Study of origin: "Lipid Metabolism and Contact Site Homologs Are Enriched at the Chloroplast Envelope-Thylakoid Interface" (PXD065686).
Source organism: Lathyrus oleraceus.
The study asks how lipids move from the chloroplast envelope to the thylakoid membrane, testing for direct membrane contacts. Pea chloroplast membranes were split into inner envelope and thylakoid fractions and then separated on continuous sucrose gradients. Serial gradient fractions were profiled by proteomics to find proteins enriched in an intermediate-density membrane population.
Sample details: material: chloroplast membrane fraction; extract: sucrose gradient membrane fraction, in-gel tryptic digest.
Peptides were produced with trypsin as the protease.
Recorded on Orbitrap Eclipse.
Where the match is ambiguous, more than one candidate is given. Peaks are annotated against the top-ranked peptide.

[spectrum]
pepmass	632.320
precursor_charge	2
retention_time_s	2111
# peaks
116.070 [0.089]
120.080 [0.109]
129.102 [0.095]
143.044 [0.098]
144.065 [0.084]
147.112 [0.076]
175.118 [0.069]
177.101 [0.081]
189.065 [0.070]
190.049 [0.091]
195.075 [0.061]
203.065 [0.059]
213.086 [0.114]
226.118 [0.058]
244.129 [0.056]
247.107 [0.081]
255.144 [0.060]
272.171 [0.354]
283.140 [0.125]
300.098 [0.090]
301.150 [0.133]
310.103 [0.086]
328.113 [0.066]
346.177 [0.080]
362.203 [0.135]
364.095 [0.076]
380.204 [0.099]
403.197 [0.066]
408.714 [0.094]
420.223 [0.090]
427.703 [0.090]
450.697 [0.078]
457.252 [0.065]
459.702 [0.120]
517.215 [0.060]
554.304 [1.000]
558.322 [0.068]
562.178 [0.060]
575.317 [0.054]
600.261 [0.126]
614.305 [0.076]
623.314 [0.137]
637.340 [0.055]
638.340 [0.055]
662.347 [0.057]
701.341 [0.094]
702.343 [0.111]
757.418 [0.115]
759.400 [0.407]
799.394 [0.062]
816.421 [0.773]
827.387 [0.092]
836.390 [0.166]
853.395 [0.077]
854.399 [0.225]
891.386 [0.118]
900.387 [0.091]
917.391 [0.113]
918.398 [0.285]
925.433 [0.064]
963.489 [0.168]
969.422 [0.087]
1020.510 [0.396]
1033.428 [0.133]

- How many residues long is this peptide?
  Peptide length = 13 residues.

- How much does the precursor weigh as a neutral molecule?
  1262.625 Da. Working: subtract the proton mass 1.00728 from the m/z, then multiply by 2.

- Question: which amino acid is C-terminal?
  Lysine, K.

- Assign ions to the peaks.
  - 147.112: y1
- 362.203: y3
- 575.317: y5
- 662.347: y6
- 759.400: y7
- 380.204: y7²⁺
- 816.421: y8
- 408.714: y8²⁺
- 963.489: y9
- 1020.510: y10
- 244.129: b3
- 301.150: b4
- 129.102: y1-H2O
- 799.394: y8-NH3
- 226.118: b3-H2O
- 283.140: b4-H2O
- 623.314: precursor-H2O²⁺
- 120.080: immonium F

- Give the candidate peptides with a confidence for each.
  SGVGFGPSNVNTK, probability 0.99

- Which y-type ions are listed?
  y1, y3, y5, y6, y7, y8, y9 and y10.

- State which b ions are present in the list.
  b3 and b4.